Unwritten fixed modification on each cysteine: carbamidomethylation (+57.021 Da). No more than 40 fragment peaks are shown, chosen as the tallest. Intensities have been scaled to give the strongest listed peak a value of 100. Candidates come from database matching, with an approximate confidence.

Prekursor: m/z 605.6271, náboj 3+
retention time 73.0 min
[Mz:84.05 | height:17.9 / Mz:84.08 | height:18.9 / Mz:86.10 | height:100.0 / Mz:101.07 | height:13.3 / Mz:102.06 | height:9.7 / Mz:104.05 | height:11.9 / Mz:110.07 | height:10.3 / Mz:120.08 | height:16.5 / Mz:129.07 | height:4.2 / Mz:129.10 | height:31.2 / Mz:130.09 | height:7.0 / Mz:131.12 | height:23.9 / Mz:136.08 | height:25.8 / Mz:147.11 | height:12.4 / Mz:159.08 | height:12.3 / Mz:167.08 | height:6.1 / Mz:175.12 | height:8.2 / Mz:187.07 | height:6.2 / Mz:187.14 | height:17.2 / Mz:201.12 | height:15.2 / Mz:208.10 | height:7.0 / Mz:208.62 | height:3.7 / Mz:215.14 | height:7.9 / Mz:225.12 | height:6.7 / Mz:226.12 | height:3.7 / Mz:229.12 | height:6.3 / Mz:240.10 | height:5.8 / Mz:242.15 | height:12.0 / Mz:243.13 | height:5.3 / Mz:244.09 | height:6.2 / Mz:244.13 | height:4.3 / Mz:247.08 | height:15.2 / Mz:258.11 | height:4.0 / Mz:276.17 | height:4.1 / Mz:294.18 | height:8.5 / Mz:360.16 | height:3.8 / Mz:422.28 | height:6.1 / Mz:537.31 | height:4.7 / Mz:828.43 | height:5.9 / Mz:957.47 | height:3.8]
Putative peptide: LQMDLEQEYQDKFK
Estimated probability: 99%
Mods: none; Monoisotopic mass: 1813.8557 Da; Explained intensity: 79%; Bond coverage: 7 of 13; Organism: Felis catus; Neutral mass: 1813.859 Da; Order not fixed by the main ion series: L1-Q2, M3-Q7, Y9-Q10
Explained peaks: immonium E-18 at 84.05 | immonium K-17 at 84.08 | immonium L/I at 86.10 | immonium Q at 101.07 | immonium E at 102.06 | immonium M at 104.05 | immonium F at 120.08 | y1-18 at 129.10 | y1-17 at 130.09 | immonium Y at 136.08 | y1 at 147.11 | internal-DL-28 at 201.12 | internal-LE-28 at 215.14 | b2-17 at 225.12 | internal-DL at 229.12 | internal-EQ-18 at 240.10 | b2 at 242.15 | internal-LE at 243.13 | internal-QD at 244.09 | internal-DK at 244.13 | internal-MD at 247.08 | internal-EQ at 258.11 | y2-18 at 276.17 | y2 at 294.18 | internal-MDL at 360.16 | y3 at 422.28 | y4 at 537.31 | y6 at 828.43 | y7 at 957.47

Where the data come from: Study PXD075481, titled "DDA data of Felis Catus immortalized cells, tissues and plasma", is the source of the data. This sample is of Felis catus origin. Experimental condition: material: brain tissue; health: healthy. Digestion was done with trypsin. Acquired on Q Exactive HF with HCD.